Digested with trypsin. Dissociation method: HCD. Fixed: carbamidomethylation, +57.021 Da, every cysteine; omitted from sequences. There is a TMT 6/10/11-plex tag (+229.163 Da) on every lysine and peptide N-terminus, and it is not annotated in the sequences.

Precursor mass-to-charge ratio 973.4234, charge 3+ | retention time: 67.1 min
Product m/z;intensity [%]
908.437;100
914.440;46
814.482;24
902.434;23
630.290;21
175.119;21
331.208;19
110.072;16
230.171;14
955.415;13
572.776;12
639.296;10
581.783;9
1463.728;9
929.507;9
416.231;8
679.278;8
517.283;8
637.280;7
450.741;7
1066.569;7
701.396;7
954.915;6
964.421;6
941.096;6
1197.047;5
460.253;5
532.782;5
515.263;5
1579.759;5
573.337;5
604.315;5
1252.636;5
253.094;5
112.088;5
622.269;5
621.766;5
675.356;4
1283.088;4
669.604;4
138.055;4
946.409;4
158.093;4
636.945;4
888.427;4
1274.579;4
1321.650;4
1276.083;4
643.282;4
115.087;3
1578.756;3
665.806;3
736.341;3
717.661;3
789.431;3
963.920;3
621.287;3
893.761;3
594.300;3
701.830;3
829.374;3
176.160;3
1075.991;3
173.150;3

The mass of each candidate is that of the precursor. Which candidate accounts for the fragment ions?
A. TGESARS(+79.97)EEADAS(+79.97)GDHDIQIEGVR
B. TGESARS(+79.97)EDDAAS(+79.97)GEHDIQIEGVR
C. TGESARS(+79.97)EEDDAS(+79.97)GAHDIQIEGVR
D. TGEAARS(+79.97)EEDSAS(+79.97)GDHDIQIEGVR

The peptide is TGESARS(+79.97)EDDAAS(+79.97)GEHDIQIEGVR (B). Matches among the b and y ions: 12 for A, 15 for B, 12 for C and 9 for D.

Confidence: 0.99
Peaks accounted for: 175.119 y1+, 331.208 y3+, 460.253 y4+, 573.337 y5+, 701.396 y6+, 814.482 y7+, 929.507 y8+, 1066.569 y9+, 1252.636 y11+, 517.283 b3+, 604.315 b4+, 675.356 b5+, 416.231 b6++, 621.766 b9++, 679.278 b10++, 158.093 y1-NH3+, 1321.650 y12-H3PO4+, 1463.728 y14-H3PO4+, 1578.756 y15-H3PO4+, 450.741 b7-H3PO4++, 515.263 b8-H3PO4++, 572.776 b9-H3PO4++, 630.290 b10-H3PO4++, 665.806 b11-H3PO4++, 110.072 immonium H, 112.088 immonium R-NH3, 230.171 whole tag, 622.269 b9++ isotope, 1579.759 y15-H3PO4+ isotope